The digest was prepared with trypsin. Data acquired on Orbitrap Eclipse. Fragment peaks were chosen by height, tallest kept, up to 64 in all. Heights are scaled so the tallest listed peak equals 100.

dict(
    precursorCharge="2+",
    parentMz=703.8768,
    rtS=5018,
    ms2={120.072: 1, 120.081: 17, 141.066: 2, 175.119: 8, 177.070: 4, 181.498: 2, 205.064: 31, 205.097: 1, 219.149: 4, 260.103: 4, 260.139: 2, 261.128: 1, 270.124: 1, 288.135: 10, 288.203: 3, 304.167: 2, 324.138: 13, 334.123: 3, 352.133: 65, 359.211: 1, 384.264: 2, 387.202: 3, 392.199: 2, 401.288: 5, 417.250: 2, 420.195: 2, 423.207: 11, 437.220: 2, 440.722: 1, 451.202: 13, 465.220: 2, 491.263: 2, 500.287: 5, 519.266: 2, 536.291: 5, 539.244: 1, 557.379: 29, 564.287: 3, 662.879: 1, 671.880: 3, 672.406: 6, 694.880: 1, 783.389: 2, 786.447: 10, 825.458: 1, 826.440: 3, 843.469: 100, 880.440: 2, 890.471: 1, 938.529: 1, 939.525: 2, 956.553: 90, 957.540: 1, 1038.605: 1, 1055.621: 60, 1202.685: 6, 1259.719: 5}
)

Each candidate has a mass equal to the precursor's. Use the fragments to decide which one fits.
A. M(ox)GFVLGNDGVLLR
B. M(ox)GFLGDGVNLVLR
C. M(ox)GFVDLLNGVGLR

A, i.e. M(ox)GFVLGNDGVLLR. Ion types: b and y; matched: 15 for A, 8 for B and 9 for C.

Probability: 0.99
Matched peaks: 120.081: immonium F, 141.066: b2-CH4SO, 175.119: y1, 177.070: a2, 205.064: b2, 205.097: internal GF, 288.135: b3-CH4SO, 288.203: y2, 304.167: internal GFV, 324.138: a3, 334.123: b3-H2O, 352.133: b3, 384.264: y3-NH3, 387.202: b4-CH4SO, 401.288: y3, 417.250: internal GFVL, 423.207: a4, 451.202: b4, 500.287: b5-CH4SO, 536.291: a5, 557.379: y5, 564.287: b5, 671.880: p-CH4SO++, 672.406: y6, 786.447: y7, 825.458: y8-H2O, 826.440: y8-NH3, 843.469: y8, 939.525: y9-NH3, 956.553: y9, 1055.621: y10, 1202.685: y11, 1259.719: y12